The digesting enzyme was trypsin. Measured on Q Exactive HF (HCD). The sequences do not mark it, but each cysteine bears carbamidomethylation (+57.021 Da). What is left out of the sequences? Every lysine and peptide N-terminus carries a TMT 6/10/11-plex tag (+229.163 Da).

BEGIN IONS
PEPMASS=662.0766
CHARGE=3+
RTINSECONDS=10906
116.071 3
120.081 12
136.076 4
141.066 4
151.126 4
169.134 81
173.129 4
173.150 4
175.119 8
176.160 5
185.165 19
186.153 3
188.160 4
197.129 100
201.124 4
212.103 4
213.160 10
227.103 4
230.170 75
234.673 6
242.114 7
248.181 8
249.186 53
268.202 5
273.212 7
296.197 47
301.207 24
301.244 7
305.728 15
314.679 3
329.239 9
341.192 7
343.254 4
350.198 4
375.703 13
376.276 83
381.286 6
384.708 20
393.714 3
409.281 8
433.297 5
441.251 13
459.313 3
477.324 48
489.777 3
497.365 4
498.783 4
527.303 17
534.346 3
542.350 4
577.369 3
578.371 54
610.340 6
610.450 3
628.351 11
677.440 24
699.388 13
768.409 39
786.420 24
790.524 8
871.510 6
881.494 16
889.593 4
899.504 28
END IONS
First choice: APETASIPVVIVTTK
Confidence: 99%
Modified residues: only the fixed ones
Formula: C85[13C]8H160N18[15N]2O26
Theoretical neutral mass: 1983.2022 Da
Error: +2.9 ppm
Explained intensity: 53%
Cleavages seen: 12 of 14
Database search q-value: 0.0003
Observed mass: 1983.208 Da
Stretches of unproven order: P2-E3, P8-V9
Fragment assignments:
- 230.170: tag ion
- 273.212: a1
- 296.197: int(PVV)
- 301.207: b1
- 376.276: y1
- 409.281: int(IPVV)
- 459.313: y2-H2O
- 477.324: y2
- 527.303: b3
- 578.371: y3
- 610.340: b4-H2O
- 628.351: b4
- 677.440: y4
- 699.388: b5
- 768.409: b6-H2O
- 786.420: b6
- 790.524: y5
- 871.510: a7
- 881.494: b7-H2O
- 889.593: y6
- 899.504: b7